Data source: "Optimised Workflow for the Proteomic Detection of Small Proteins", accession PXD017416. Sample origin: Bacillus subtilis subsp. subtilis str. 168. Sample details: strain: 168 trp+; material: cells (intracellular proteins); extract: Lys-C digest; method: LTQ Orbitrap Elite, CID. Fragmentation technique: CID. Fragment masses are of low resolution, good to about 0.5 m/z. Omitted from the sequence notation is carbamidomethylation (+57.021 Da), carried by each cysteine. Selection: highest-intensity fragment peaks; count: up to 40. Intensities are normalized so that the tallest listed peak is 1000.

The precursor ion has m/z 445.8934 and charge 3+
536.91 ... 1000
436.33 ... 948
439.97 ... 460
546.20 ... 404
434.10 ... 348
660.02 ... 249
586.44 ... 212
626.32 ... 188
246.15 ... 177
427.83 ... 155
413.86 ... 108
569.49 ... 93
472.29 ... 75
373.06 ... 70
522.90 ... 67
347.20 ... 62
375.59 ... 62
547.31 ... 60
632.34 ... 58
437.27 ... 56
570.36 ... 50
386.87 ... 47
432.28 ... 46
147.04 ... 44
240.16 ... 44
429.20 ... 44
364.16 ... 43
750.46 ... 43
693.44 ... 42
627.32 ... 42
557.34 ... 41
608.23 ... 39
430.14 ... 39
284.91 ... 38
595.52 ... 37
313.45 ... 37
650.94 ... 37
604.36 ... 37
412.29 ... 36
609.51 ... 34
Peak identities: 147.04 = y1 +K; 246.15 = y2 +V; 546.20 = y5 +GNE; 693.44 = y6 +F; 347.20 = y6 2+; 750.46 = y7 +G; 375.59 = y7 2+; 604.36 = y11 2+; 626.32 = b6-NH3; 536.91 = b10-H2O 2+; 586.44 = b5 or b11-H2O 2+; 547.31 = y5 iso1; 627.32 = b6-NH3 iso1
Candidate: QTRAEGFGNEVK, probability 99%
Modified residues: none | Formula: C56H90N18O20 | Intensity explained: 42% | Bond coverage: 6 of 11 | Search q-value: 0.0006 | Protein match: Glutamyl-tRNA(Gln) amidotransferase subunit A (gatA, O06491) | Protein positions: 345-356 | Neutral mass: 1334.658 Da | Stretches of unproven order: T2-E5, G8-E10